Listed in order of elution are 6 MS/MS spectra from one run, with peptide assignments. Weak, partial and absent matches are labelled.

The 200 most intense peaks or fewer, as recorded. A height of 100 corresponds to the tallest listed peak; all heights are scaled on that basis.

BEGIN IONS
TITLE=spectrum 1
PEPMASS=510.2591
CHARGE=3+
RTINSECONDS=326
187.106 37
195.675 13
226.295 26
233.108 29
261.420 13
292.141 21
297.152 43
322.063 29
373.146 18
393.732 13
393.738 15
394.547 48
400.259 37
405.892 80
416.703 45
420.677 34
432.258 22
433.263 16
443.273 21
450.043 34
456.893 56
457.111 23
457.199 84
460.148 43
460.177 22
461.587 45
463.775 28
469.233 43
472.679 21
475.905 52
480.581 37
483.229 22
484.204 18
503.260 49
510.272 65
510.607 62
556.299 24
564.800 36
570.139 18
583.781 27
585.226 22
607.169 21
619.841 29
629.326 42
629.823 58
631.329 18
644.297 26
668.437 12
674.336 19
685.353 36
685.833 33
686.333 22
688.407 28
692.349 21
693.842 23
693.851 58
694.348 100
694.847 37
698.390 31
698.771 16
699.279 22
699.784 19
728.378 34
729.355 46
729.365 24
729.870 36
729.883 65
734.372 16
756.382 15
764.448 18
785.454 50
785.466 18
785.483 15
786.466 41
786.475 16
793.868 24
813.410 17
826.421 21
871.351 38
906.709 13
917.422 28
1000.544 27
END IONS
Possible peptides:
1) AAEEEDVPKQKER [90%]
Mass error: +1.7 ppm; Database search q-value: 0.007; Order not shown by the fragments: E5-V7, K9-Q10, K11-R13
Assignments:
432.258  y3
688.407  y5
785.466  y6
564.800  y9++
629.326  y10++
693.842  y11++
729.365  y12++
556.299  y9-NH3++
629.823  y10++ isotope
729.870  y12++ isotope
786.475  y6 isotope

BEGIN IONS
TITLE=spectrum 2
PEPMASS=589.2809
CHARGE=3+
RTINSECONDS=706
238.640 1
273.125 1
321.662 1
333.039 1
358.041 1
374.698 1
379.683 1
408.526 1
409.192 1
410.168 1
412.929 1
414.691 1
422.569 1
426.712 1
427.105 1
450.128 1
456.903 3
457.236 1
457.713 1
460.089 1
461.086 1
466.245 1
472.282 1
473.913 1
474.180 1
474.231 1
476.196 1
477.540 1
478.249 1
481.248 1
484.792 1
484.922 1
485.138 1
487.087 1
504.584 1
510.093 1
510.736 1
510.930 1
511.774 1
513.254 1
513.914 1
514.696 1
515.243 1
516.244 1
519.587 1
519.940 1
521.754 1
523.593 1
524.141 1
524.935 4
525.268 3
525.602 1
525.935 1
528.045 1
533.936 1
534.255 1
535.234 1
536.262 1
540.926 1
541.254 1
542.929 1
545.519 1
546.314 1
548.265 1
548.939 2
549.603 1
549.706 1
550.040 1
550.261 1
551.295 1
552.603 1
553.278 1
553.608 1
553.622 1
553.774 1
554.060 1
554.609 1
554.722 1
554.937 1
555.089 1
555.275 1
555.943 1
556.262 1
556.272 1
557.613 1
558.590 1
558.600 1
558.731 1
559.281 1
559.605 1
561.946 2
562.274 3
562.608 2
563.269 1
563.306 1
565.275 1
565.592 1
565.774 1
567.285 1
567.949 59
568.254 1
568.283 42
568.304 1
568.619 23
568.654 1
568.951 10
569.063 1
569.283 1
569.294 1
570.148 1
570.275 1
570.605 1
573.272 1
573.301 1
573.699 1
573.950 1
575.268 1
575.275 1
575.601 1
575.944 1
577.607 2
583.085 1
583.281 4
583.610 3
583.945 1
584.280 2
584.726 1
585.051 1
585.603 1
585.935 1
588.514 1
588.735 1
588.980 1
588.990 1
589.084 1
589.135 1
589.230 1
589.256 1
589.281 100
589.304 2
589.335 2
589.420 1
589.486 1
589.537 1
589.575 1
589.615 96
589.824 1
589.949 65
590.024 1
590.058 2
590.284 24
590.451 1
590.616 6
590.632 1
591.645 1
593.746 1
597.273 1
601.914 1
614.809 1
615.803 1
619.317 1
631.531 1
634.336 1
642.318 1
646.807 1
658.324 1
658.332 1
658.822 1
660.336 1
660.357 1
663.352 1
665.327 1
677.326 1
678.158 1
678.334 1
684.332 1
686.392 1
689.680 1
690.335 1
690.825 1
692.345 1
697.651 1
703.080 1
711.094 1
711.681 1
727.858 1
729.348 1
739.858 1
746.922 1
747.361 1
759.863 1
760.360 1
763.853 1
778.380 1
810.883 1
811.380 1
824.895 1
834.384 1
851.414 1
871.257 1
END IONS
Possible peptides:
1) [Acetyl]-STRSVSSSSYRRM[Oxidation]FG [60%]
Assignments:
597.273  y10++
646.807  y11++
690.335  y12++
474.231  b4
573.301  b5
660.336  b6
747.361  b7
834.384  b8
665.327  y5-NH3
414.691  y6-NH3++
457.713  y7-H2O++
565.275  y10-CH4SO++
614.809  y11-CH4SO++
658.324  y12-CH4SO++
759.863  y13-NH3++
556.262  b5-NH3
642.318  b6-H2O
321.662  b6-H2O++
729.348  b7-H2O
409.192  b8-NH3++
763.853  b13-NH3++
567.949  precursor-CH4SO+++
583.281  precursor-H2O+++
589.281  precursor+++
565.774  y10-CH4SO++ isotope
568.283  precursor-CH4SO+++ isotope
568.619  precursor-CH4SO+++ 2nd isotope
568.951  precursor-CH4SO+++ 3rd isotope
583.610  precursor-H2O+++ isotope
583.945  precursor-H2O+++ 2nd isotope
760.360  y13-NH3++ isotope

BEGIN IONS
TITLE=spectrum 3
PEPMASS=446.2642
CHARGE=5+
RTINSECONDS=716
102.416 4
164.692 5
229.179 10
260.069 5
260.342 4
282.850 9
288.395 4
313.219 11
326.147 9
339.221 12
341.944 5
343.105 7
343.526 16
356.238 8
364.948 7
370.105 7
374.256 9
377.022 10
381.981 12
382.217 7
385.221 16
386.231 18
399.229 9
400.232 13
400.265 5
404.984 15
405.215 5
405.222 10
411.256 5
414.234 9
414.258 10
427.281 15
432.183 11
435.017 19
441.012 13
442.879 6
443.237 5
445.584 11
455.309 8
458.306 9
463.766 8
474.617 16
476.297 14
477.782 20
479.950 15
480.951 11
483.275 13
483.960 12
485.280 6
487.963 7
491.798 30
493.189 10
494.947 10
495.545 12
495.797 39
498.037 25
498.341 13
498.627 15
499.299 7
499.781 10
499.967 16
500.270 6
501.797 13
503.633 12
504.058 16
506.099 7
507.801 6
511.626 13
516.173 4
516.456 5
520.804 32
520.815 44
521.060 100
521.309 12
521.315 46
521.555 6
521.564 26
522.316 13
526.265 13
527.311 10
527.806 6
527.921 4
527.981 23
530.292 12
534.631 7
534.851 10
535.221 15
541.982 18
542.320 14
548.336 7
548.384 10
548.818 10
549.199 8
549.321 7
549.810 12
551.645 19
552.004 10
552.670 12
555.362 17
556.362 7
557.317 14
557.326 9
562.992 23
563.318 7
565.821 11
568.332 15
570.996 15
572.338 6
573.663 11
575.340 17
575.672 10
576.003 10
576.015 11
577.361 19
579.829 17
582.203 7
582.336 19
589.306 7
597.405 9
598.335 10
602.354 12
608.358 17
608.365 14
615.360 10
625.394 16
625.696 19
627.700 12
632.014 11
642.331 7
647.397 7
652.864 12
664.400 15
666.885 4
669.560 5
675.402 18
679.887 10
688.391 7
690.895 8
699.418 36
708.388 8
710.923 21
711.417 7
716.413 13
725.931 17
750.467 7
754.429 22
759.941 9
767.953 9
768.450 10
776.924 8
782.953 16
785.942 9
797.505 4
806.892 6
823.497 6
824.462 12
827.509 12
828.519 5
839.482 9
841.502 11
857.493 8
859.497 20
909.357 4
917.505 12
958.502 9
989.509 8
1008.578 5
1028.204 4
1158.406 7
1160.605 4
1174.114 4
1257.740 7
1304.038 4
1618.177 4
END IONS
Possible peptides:
1) FTRVAAGSRGAAVRKGSPRLLG [90%]
Mass error: +1.1 ppm; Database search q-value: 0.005; Order not shown by the fragments: F1-R3, V4-A5, G7-A11, A12-R14, G16-S17, R19-G22
Assignments:
458.306  y4
555.362  y5
699.418  y7
827.509  y8
414.258  y8++
577.361  y11++
527.981  y16+++
608.365  y19+++
405.222  b3
575.340  b5
710.923  y14-NH3++
754.429  y15-NH3++
782.953  y16-NH3++
557.317  b5-H2O
556.362  y5 isotope
828.519  y8 isotope

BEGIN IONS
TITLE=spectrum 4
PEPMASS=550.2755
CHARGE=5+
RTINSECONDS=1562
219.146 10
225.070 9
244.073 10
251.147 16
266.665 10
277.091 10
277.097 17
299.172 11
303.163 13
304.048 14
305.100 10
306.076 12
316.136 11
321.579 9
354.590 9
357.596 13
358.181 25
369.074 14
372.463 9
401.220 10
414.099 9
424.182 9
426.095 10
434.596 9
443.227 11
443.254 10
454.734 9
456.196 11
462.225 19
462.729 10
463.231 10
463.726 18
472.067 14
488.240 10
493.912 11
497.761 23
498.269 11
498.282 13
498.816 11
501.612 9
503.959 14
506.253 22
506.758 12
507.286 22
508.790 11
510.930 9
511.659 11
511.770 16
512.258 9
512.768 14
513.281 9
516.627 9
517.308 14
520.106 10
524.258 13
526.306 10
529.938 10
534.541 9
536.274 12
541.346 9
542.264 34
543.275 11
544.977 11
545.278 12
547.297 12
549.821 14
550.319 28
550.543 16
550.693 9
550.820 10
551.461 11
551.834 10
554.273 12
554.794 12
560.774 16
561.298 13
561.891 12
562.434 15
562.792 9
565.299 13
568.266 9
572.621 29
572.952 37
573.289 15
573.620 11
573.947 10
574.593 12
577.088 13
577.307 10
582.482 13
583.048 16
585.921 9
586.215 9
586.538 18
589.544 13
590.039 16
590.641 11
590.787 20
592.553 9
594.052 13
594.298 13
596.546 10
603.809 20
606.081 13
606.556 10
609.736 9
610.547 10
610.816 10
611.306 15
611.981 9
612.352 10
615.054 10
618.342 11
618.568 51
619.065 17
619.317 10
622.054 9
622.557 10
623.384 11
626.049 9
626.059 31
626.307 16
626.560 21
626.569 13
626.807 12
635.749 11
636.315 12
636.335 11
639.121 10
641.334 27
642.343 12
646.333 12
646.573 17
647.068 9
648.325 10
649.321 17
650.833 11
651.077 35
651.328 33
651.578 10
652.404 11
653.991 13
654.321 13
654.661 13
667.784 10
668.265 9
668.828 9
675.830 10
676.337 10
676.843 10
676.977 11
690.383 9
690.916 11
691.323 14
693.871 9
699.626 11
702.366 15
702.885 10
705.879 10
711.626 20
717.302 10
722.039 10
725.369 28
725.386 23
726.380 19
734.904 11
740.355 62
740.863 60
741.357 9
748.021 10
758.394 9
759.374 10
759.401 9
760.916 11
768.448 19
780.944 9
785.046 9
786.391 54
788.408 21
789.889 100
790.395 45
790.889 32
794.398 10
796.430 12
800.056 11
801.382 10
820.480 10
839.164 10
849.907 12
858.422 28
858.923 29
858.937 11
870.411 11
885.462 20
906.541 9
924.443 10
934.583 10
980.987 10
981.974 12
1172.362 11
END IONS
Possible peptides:
1) LQTPQM[Oxidation]AVLEEPPQHFVHQSAKES [60%]
Assignments:
649.321  y6
443.227  y8++
786.391  b7
885.462  b8
858.422  b15++
849.907  b15-NH3++
758.394  a7
858.923  b15++ isotope

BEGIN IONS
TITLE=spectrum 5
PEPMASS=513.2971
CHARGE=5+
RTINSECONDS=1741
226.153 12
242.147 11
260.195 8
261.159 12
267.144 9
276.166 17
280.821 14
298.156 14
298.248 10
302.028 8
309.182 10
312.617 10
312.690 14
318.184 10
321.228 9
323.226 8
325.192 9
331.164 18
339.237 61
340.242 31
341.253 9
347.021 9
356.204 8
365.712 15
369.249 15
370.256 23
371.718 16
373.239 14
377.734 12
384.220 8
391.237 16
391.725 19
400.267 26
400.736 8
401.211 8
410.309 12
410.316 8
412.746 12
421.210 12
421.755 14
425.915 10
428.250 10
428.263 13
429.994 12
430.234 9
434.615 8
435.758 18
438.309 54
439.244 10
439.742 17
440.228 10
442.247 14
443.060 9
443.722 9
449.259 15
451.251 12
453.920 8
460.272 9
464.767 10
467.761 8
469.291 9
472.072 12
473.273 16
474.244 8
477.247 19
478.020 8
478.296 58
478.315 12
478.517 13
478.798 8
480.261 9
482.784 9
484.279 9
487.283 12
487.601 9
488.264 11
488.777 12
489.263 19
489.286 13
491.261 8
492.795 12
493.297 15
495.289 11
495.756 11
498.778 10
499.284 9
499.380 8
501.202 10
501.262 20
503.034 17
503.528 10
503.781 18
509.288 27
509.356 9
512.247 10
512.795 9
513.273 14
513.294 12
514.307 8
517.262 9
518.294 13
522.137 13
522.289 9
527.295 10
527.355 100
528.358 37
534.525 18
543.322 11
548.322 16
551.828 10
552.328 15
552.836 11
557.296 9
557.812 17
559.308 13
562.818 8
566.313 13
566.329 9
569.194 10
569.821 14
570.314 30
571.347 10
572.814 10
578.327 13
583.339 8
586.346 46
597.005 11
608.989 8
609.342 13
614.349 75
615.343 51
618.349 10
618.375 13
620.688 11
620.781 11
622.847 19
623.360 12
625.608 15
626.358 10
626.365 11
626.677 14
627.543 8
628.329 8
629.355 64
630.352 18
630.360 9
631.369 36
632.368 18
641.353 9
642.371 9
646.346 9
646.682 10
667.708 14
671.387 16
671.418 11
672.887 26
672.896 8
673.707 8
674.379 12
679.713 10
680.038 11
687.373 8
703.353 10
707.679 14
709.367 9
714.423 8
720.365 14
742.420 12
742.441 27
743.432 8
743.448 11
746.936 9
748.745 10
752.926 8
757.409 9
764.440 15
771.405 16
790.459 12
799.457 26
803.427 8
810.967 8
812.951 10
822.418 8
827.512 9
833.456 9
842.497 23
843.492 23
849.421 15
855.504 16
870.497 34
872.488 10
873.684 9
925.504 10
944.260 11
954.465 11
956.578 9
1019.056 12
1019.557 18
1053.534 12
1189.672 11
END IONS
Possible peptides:
1) LGRTWKGAIFGGFKSKDSVPKLVA [90%]
Mass error: +0.4 ppm; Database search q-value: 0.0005; Order not shown by the fragments: L1-T4, F10-G12, K14-S15, K16-D17, P20-A24
Assignments:
527.355  y5
956.578  y9
586.346  y11++
391.237  y11+++
790.459  y15++
527.295  y15+++
428.263  b4
614.349  b5
742.441  b6
371.718  b6++
799.457  b7
870.497  b8
435.758  b8++
622.847  b12++
925.504  b17++
646.346  b18+++
391.725  b7-NH3++
687.373  b13-H2O++
400.267  a4
842.497  a8
513.294  precursor^5
318.184  int IFG
331.164  int SKD
339.237  int PKL
341.253  int KLV
430.234  int KDSV
438.309  int VPKL
340.242  int PKL isotope
528.358  y5 isotope
646.682  b18+++ isotope
743.448  b6 isotope

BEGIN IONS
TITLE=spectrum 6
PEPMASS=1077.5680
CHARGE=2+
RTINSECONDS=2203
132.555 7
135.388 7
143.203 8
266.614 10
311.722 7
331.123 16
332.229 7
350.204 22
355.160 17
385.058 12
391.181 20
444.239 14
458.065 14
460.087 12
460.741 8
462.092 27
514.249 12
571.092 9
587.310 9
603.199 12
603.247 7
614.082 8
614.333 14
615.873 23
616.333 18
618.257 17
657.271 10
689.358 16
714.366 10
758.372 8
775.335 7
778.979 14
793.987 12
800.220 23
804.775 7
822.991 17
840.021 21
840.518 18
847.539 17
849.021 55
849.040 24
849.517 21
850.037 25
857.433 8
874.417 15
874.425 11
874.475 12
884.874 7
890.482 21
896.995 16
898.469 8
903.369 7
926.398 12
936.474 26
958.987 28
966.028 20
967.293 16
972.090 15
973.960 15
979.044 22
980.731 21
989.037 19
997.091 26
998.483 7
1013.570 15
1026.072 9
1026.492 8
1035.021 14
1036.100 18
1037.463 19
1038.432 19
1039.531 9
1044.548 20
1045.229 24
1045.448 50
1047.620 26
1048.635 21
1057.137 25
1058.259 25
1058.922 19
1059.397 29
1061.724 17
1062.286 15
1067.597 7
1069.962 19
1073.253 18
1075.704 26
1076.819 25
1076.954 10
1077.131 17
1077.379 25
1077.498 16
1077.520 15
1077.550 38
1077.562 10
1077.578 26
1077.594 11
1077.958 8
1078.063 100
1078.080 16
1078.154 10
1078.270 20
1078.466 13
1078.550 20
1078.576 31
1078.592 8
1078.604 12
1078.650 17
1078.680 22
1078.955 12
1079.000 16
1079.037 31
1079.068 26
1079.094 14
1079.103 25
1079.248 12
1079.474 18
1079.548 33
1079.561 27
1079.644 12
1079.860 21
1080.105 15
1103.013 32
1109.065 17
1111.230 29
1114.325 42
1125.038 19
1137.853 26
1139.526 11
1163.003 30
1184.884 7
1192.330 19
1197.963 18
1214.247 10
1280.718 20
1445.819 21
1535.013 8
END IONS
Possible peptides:
1) TENTDITVKIPLAGNPVSPTS [90%]
Mass error: -0.1 ppm; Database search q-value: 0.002; Order not shown by the fragments: T1-T7, K9-I10, P11-A13, G14-N15, P16-V17, S18-S21
Assignments:
391.181  y4
587.310  y6
758.372  y8
1039.531  y11
1280.718  y13
775.335  b7
874.417  b8
896.995  y18-NH3++
657.271  b6-NH3
966.028  b19-NH3++
1077.562  precursor++

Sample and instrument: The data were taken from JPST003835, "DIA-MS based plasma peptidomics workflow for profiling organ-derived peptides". Source species: Mus musculus. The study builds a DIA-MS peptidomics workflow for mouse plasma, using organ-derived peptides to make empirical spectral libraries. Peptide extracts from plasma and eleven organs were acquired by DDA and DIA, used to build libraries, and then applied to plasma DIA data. Experimental condition: material: kidney; extract: endogenous peptide extract. Measurement was carried out with no protease digestion. Analysis was carried out on timsTOF HT.